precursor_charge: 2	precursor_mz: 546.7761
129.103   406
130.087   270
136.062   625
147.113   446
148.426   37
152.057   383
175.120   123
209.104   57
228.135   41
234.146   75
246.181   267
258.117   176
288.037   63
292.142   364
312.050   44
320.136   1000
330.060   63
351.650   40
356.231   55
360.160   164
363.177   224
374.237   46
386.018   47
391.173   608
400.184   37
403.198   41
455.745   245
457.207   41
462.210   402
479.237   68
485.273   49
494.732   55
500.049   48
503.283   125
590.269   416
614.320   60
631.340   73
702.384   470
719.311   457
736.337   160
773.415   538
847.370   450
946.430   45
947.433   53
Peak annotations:
- y1, 147.11
- y2, 246.18
- y3, 374.24
- y4, 503.28
- y5, 631.34
- y6, 702.38
- y7, 773.42
- y8++, 455.75
- b3, 320.14
- b4, 391.17
- b5, 462.21
- b6, 590.27
- b7, 719.31
- b7++, 360.16
- b8, 847.37
- b9, 946.43
- y1-H2O, 129.10
- y1-NH3, 130.09
- y3-H2O, 356.23
- y4-H2O, 485.27
- y5-NH3, 614.32
- b7-NH3++, 351.65
- a3, 292.14
- a4, 363.18
- int. AH, 209.10
- int. QV, 228.14
- int. AAQE, 400.18
- int. AQEQ, 457.21
- b9 iso1, 947.43
Peptide call: (pyro)-QAHAAQEQVK (high)
Modified residues: cyclisation to pyroglutamate on the N-terminus; Elemental formula: C46H73N15O16; Explained intensity: 79%; Bonds covered: 8 of 9; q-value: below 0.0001; From protein: Outer membrane protein, hypothetical (BruAb1_0920, Q57DK0); Species: Brucella abortus; Neutral mass: 1091.538 Da; Order not shown by the fragments: Q1-A2

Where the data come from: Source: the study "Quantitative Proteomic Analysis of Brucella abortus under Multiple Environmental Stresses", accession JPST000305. The sample analysed here came from Brucella abortus. Sample details: strain: 104-M; material: cells. Digestion enzyme: trypsin. Acquisition instrument: Q Exactive.